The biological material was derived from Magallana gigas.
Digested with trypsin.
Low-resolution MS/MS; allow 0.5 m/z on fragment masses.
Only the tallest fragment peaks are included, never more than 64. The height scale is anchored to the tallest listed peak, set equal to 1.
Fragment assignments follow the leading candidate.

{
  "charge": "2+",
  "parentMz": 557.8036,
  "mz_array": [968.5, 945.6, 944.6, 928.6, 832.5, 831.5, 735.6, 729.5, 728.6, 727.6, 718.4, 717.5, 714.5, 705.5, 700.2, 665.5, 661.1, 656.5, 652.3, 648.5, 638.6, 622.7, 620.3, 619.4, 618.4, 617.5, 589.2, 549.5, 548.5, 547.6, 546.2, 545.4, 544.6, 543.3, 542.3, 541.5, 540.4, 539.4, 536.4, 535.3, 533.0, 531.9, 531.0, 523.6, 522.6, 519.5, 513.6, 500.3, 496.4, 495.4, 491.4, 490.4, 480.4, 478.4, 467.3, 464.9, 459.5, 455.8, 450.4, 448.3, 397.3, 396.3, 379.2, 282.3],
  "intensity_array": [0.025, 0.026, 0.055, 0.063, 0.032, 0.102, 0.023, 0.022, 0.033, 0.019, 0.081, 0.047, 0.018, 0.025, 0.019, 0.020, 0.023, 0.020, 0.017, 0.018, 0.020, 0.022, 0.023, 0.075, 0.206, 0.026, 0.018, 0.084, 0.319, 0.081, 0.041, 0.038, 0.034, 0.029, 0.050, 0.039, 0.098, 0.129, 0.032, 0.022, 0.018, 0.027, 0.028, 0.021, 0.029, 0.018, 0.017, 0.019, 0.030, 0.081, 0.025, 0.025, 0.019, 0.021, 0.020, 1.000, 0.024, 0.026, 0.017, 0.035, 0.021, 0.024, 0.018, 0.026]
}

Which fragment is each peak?
y(8)++	464.9
precursor-H2O++	548.5
y(7)+	831.5
y(6)+	718.4
y(8)+	928.6
y(7)+ isotope	832.5
y(5)+	617.5
b(9)+	968.5

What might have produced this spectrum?
DAPLTEEVIK
Estimated probability: 99%

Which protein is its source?
Serine/threonine protein phosphatase 2A regulatory subunit (A0A8W8HV33), residues 290 to 299 (shared; other genes: 2).

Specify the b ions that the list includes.
b9.

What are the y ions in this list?
y5, y6, y7 and y8.

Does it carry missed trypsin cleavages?
Missed cleavages: none.